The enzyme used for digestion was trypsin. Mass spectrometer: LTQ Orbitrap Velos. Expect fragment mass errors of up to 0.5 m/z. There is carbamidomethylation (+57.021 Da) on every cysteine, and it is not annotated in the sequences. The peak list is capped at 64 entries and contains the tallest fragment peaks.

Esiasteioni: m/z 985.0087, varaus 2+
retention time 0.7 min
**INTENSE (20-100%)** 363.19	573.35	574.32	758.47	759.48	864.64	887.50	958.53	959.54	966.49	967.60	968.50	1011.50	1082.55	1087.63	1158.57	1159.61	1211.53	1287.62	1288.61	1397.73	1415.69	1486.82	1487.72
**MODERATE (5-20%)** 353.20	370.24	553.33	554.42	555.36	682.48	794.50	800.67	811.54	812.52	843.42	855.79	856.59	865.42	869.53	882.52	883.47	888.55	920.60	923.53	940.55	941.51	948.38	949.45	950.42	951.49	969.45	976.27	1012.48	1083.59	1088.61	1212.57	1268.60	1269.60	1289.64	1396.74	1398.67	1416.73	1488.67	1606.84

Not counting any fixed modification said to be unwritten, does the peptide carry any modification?
No, nothing to report.

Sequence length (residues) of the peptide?
Number of residues: 18.

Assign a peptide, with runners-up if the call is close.
IQQLAQEAEAEGKPISEK (high)

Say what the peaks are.
353.20: b3-NH3, 363.19: y3, 370.24: b3, 555.36: y5-H2O, 573.35: y5, 574.32: y5 isotope, 682.48: b6, 758.47: y7, 759.48: y7 isotope, 794.50: b7-NH3, 800.67: y15++, 811.54: b7, 864.64: y16++, 869.53: y8-H2O, 882.52: b8, 887.50: y8, 888.55: y8 isotope, 940.55: y9-H2O, 941.51: y9-NH3, 958.53: y9, 959.54: y9 isotope, 976.27: precursor-H2O++, 1011.50: b9, 1012.48: b9 isotope, 1082.55: b10, 1083.59: b10 isotope, 1087.63: y10, 1088.61: y10 isotope, 1158.57: y11, 1159.61: y11 isotope, 1211.53: b11, 1212.57: b11 isotope, 1268.60: b12, 1287.62: y12, 1288.61: y12 isotope, 1396.74: b13, 1397.73: y13-H2O, 1415.69: y13, 1416.73: y13 isotope, 1486.82: y14, 1487.72: y14 isotope, 1606.84: b15

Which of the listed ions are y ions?
y3, y5, y7, y8, y9, y10, y11, y12, y13, y14, y15 and y16.

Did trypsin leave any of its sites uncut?
Zero missed sites.

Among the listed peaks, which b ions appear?
b3, b6, b7, b8, b9, b10, b11, b12, b13 and b15.

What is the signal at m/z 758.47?
m/z 758.47 is due to y7, that is, the last 7 residues (GKPISEK), charge 1+.